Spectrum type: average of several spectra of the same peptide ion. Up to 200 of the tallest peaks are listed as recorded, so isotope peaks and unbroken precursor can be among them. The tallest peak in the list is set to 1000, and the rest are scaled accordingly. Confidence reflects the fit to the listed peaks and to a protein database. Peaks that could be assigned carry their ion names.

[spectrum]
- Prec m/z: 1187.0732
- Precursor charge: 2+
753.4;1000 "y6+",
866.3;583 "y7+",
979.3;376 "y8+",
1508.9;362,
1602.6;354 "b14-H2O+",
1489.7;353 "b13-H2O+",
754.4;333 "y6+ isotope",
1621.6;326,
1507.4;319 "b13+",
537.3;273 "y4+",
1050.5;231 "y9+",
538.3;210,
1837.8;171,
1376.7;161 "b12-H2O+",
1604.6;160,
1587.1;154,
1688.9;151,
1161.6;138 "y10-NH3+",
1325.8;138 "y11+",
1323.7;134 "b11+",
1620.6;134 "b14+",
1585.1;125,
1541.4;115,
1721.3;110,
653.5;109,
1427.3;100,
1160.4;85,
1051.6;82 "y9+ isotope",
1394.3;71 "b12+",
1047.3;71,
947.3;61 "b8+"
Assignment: TDINELM(ox)NTFQALITDFQSR (confidence 90%)
Modified residues: oxidation on M7; Elemental formula: C102H161N27O36S; Theoretical neutral mass: 2372.1318 Da; Source protein: Intermembrane lipid transfer protein vps1302 (vps1302, O42926); Species: Schizosaccharomyces pombe; Residues the ladder does not order: T1-N8, F10-Q11, T15-D16, F17-R20

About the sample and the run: Sample source (organism): Schizosaccharomyces pombe. Ions fragmented via CID. Fragments were measured at unit resolution, so match them within 0.5 m/z.